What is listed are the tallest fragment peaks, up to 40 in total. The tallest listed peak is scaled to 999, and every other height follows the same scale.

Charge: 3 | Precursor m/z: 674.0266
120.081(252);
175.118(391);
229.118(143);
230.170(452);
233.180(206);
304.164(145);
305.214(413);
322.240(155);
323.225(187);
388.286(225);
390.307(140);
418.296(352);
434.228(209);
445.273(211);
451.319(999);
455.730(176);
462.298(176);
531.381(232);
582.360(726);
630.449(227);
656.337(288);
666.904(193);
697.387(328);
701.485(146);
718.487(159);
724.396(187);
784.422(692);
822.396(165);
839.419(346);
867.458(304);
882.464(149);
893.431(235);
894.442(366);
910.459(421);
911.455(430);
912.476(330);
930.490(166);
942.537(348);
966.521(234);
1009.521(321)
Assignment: [TMTpro]-R[Deamidated]FDDAVVQSDMK[TMTpro]
Assignment confidence: 0.90
Modified residues: a TMTpro tag on the N-terminus, citrullination on R1 and a TMTpro tag on K12
Theoretical neutral mass: 2019.0592 Da
Mass error: -0.6 ppm
Matched intensity: 54%
Bond coverage: 10 of 11
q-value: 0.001
From protein: Heat shock cognate 71 kDa protein (HSPA8, P11142)
Taxon: Homo sapiens
Annotation: 120.081 F immonium, 305.214 tag ion, 451.319 y1, 455.730 b5(2+), 462.298 b1, 582.360 y2, 697.387 y3, 724.396 b3, 784.422 y4, 822.396 b4-17, 839.419 b4, 882.464 a5, 893.431 b5-17, 910.459 b5, 911.455 b5 M+1, 912.476 y5, 1009.521 b6

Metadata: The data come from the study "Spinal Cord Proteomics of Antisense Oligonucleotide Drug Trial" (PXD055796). The sample was prepared from Homo sapiens. Sample conditions: run type: fraction series; material: spinal cord tissue; extract: high-pH reversed-phase peptide fraction; fraction: 62. Digest: trypsin. Acquired on Orbitrap Astral with HCD.